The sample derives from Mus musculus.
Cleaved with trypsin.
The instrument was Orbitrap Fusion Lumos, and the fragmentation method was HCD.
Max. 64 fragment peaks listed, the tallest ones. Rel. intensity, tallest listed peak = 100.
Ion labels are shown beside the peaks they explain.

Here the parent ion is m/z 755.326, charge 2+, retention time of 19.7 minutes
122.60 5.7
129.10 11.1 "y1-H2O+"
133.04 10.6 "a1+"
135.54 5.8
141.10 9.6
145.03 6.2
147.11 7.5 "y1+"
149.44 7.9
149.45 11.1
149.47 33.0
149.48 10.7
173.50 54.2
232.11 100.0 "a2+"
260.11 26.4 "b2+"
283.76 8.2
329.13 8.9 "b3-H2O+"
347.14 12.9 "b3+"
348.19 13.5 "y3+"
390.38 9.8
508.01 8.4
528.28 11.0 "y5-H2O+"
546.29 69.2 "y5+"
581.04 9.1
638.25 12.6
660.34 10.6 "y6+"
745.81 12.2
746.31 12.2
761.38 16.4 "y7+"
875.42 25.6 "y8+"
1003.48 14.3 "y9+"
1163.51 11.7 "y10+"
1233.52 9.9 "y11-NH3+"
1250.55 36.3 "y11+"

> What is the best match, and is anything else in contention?
  C[+57.0215]VSC[+57.0215]QNTNPTSNK (0.99)

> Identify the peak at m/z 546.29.
m/z 546.29 is labelled y5+, which refers to the last 5 residues (PTSNK), charge 1+.

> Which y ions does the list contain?
y1, y3, y5, y6, y7, y8, y9, y10 and y11.

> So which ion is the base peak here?
That peak, m/z 232.11, is a2+: the first 2 residues (CV), charge 1+, minus CO.